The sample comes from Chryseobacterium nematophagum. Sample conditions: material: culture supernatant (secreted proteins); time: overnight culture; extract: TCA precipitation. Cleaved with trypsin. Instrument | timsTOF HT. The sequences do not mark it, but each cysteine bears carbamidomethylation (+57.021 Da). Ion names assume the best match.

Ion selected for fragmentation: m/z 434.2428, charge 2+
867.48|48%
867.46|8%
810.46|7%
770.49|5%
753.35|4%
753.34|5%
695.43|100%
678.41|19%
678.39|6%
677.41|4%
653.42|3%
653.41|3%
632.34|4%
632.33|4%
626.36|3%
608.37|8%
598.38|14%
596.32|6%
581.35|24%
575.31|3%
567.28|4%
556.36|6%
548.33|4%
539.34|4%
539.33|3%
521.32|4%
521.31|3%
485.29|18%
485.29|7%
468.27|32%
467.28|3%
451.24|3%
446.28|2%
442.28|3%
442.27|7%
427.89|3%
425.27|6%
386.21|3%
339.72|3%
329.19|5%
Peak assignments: y(4) (485.29) | y(5) (598.38) | y(6) (695.43) | y(7) (810.46) | b(6) (596.32) | y(4)-H2O (467.28) | y(4)-NH3 (468.27) | y(5)-NH3 (581.35) | y(6)-NH3 (678.41) | prec (867.48)
Match: GDPIGRPR
How sure: 99%
Alternative assignments: n/a
Precursor error: -1.4 ppm
Intensity explained: 68%
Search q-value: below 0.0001
Precursor neutral mass: 866.471 Da
Order not fixed by the main ion series: G5-R6, P7-R8